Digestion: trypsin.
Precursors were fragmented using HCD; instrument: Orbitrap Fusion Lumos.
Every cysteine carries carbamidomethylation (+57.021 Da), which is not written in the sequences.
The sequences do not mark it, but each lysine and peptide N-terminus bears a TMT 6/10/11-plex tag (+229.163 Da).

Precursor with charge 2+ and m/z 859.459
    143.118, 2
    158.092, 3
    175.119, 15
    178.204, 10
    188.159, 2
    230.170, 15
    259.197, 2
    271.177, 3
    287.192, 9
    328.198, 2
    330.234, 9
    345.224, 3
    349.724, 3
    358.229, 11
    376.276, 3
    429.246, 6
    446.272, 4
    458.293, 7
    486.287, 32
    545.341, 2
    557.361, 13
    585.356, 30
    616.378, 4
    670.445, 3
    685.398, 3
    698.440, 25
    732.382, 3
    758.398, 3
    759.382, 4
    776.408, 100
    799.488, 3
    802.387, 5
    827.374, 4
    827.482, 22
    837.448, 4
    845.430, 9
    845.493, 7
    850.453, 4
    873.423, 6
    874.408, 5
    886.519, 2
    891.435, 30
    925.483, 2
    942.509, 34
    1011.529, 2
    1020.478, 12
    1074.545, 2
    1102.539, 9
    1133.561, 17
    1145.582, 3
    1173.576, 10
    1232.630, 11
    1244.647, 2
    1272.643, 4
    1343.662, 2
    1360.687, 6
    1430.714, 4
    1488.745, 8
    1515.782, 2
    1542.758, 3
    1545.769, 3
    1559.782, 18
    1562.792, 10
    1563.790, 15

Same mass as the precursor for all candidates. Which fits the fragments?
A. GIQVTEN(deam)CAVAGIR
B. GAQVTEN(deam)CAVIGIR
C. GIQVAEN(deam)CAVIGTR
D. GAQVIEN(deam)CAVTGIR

D fits best.

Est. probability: 99%
Peak labels: 175.119 -> y1; 345.224 -> y3; 446.272 -> y4; 545.341 -> y5; 616.378 -> y6; 776.408 -> y7; 891.435 -> y8; 1020.478 -> y9; 1133.561 -> y10; 1232.630 -> y11; 1360.687 -> y12; 287.192 -> b1; 358.229 -> b2; 486.287 -> b3; 585.356 -> b4; 698.440 -> b5; 827.482 -> b6; 942.509 -> b7; 1102.539 -> b8; 1173.576 -> b9; 1272.643 -> b10; 1430.714 -> b12; 158.092 -> y1-17; 271.177 -> y2-17; 328.198 -> y3-17; 429.246 -> y4-17; 758.398 -> y7-18; 759.382 -> y7-17; 873.423 -> y8-18; 874.408 -> y8-17; 1343.662 -> y12-17; 925.483 -> b7-17; 259.197 -> a1; 330.234 -> a2; 458.293 -> a3; 557.361 -> a4; 670.445 -> a5; 799.488 -> a6; 1074.545 -> a8; 1145.582 -> a9; 1244.647 -> a10; 850.453 -> prec-18^2+; 230.170 -> tag ion